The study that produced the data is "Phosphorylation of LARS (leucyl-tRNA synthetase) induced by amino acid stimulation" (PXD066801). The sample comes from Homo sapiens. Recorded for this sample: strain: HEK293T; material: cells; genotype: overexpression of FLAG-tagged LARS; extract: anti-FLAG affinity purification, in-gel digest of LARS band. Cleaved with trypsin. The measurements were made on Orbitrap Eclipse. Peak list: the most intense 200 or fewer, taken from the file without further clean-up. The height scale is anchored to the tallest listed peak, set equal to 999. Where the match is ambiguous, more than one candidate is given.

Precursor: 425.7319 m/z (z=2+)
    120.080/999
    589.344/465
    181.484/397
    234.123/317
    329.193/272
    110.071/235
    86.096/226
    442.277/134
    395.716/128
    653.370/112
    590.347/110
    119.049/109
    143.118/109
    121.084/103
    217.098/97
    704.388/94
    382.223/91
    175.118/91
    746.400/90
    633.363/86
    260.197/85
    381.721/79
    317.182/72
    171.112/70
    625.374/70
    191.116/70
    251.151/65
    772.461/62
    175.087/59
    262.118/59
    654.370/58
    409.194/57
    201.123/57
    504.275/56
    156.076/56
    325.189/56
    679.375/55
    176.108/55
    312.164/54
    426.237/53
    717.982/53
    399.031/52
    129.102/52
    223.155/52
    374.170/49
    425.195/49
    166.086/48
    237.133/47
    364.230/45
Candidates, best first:
1. NFFLPGR - fairly confident, 95%
Modified residues: none; Theoretical neutral mass: 849.4497 Da; Matched intensity: 47%; Cleavages seen: 4 of 6; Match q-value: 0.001; Source protein: Metaxin-1 (MTX1, Q13505); Taxon: Homo sapiens; Specificity: one end was not made by the enzyme
Annotation: 86.096 is immonium L/I, 120.080 is immonium F, 121.084 is immonium F iso1, 175.118 is y1, 234.123 is a2, 262.118 is b2, 312.164 is y3-17, 329.193 is y3, 442.277 is y4, 589.344 is y5, 590.347 is y5 iso1